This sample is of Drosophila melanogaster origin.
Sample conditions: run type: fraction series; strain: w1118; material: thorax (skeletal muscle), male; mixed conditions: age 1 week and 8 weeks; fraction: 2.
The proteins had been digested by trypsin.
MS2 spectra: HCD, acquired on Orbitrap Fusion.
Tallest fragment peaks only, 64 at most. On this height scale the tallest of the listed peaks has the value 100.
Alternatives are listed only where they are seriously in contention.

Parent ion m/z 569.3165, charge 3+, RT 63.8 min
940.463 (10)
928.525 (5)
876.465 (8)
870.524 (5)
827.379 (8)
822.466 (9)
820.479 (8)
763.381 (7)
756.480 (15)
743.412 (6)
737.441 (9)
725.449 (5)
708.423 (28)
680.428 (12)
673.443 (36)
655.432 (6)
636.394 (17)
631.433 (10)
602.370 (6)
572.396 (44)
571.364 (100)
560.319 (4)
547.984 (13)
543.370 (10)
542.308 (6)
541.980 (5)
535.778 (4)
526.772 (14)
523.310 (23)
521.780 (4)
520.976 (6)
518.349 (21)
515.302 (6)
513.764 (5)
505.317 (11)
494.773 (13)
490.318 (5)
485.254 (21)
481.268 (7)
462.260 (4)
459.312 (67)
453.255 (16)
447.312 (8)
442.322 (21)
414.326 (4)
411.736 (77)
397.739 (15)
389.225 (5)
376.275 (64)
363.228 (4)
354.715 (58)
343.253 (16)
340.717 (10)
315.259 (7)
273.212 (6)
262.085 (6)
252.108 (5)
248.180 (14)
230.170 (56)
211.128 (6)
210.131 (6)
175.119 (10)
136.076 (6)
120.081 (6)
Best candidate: (tmt)-LVEHNM(ox)TLM(ox)K(tmt) (confidence 99%)
Mods: a TMT 6/10/11-plex tag on the N-terminus, oxidation on M6, oxidation on M9 and a TMT 6/10/11-plex tag on K10
Calculated mass: 1704.9308 Da
Error: -1.9 ppm
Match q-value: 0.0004
From protein: Proline dehydrogenase 1, mitochondrial (slgA, Q04499)
Assignments: 376.275 (y1); 523.310 (y2); 636.394 (y3); 737.441 (y4); 343.253 (b1); 442.322 (b2); 571.364 (b3); 708.423 (b4); 354.715 (b4^2+); 822.466 (b5); 411.736 (b5^2+); 485.254 (b6^2+); 535.778 (b7^2+); 459.312 (y2-CH4SO); 572.396 (y3-CH4SO); 673.443 (y4-CH4SO); 820.479 (y5-CH4SO); 526.772 (b7-H2O^2+); 315.259 (a1); 414.326 (a2); 543.370 (a3); 680.428 (a4); 547.984 (prec-CH4SO^3+); 252.108 (int HN); 262.085 (int NM(ox)); 230.170 (intact tag)